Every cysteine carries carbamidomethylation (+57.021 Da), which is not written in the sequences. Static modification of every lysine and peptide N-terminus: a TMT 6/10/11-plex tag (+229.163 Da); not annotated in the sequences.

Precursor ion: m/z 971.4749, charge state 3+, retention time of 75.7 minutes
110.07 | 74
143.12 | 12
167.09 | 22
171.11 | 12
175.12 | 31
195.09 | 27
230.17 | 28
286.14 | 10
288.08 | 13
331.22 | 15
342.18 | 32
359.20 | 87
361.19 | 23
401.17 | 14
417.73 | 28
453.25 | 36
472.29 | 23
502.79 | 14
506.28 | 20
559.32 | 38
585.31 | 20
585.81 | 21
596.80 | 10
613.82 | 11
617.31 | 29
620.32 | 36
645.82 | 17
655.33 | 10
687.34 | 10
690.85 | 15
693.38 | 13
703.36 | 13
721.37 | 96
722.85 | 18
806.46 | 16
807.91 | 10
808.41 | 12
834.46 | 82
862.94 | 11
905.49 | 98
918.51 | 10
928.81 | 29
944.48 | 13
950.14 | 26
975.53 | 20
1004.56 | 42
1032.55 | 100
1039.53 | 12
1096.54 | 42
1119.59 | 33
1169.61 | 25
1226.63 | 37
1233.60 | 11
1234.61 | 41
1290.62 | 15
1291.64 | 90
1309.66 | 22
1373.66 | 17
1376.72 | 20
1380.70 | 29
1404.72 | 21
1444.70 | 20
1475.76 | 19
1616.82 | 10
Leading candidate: EFNTIAVDDGIAM(ox)GHGGM(ox)LYSLPSR
Estimated confidence: 98%
PTMs: oxidation on M13 and oxidation on M18 | Chemical formula: C123[13C]4H199N32[15N]O41S2 | Precursor error: -0.6 ppm | Explained intensity: 78% | Backbone bonds with an ion: 17 of 24 | Species: Synechococcus elongatus | Measured neutral mass: 2911.403 Da
Annotated peaks:
110.07 | 74 imm H
143.12 | 12 internal AV-CO
167.09 | 22 internal GH-CO
171.11 | 12 internal AV
175.12 | 31 y1+
195.09 | 27 internal GH
230.17 | 28 tag ion
286.14 | 10 internal AVD
288.08 | 13 internal DDG
331.22 | 15 a1+
342.18 | 32 y3-NH3+
359.20 | 87 none
361.19 | 23 none
401.17 | 14 internal AVDD
417.73 | 28 none
453.25 | 36 none
472.29 | 23 y4+
502.79 | 14 none
506.28 | 20 b2+
559.32 | 38 y5+
585.31 | 20 y11-CH4SO++
585.81 | 21 y11-CH4SO++ 13C
596.80 | 10 none
613.82 | 11 y12-CH4SO++
617.31 | 29 y11++
620.32 | 36 b3+
645.82 | 17 y12++
655.33 | 10 none
687.34 | 10 none
690.85 | 15 none
693.38 | 13 a4+
703.36 | 13 b4-H2O+
721.37 | 96 b4+
722.85 | 18 none
806.46 | 16 a5+
807.91 | 10 none
808.41 | 12 none
834.46 | 82 b5+
862.94 | 11 none
905.49 | 98 b6+
918.51 | 10 y8-CH4SO+
928.81 | 29 none
944.48 | 13 none
950.14 | 26 precursor-CH4SO+++
975.53 | 20 y9-CH4SO+
1004.56 | 42 b7+
1032.55 | 100 y10-CH4SO+
1039.53 | 12 none
1096.54 | 42 y10+
1119.59 | 33 b8+
1169.61 | 25 y11-CH4SO+
1226.63 | 37 y12-CH4SO+
1233.60 | 11 y11+
1234.61 | 41 b9+
1290.62 | 15 y12+
1291.64 | 90 b10+
1309.66 | 22 none
1373.66 | 17 y13-CH4SO+
1376.72 | 20 a11+
1380.70 | 29 none
1404.72 | 21 b11+
1444.70 | 20 y14-CH4SO+
1475.76 | 19 b12+
1616.82 | 10 none

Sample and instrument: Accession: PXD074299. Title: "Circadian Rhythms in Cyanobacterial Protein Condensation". Organism of origin: Synechococcus elongatus PCC 7942 = FACHB-805. Sample conditions: strain: PCC 7942; time: dawn; extract: insoluble pellet fraction. enzyme=trypsin. Acquisition: HCD on Orbitrap Fusion Lumos.